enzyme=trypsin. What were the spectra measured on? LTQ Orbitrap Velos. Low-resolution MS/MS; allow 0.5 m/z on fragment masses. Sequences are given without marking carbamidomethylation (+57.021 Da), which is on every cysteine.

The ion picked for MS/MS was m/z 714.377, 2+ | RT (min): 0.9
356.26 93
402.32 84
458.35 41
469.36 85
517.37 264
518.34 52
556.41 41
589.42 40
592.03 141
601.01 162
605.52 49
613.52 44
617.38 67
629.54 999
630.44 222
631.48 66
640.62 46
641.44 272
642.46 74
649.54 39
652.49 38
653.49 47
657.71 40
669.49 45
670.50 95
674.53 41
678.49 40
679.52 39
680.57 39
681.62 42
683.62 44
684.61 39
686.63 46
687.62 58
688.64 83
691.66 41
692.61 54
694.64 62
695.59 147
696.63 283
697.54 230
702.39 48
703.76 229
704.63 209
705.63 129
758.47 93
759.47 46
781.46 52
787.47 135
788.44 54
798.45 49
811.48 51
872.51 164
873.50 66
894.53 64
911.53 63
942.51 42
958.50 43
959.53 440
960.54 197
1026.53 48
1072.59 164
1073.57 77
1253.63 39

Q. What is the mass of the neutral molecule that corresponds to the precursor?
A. Using (m/z − 1.00728) × 2, the mass is 1426.739 Da.

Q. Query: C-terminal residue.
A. Arginine, i.e. R.

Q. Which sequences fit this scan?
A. LNQLSNQIDNLR - confident, 99%

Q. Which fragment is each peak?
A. y3 (402.32); y4 (517.37); y5 (630.44); y6 (758.47); y7 (872.51); y8 (959.53); y9 (1072.59); y10 2+ (601.01); b3 (356.26); b4 (469.36); b5 (556.41); b6 (670.50); b7 (798.45); b8 (911.53); b9 (1026.53); b11 (1253.63); y8-NH3 (942.51); y10-H2O 2+ (592.03); b6-H2O (652.49); b6-NH3 (653.49); b7-NH3 (781.46); b8-NH3 (894.53); y4 isotope (518.34); y5 isotope (631.48); y6 isotope (759.47); y7 isotope (873.50); y8 isotope (960.54); y9 isotope (1073.57)

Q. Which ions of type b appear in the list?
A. b3, b4, b5, b6, b7, b8, b9 and b11.

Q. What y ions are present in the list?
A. y3, y4, y5, y6, y7, y8, y9 and y10.

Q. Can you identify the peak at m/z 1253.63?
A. The ion b11 gives the peak at m/z 1253.63; it corresponds to the first 11 residues (LNQLSNQIDNL), charge 1+.

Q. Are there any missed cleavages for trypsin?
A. Zero.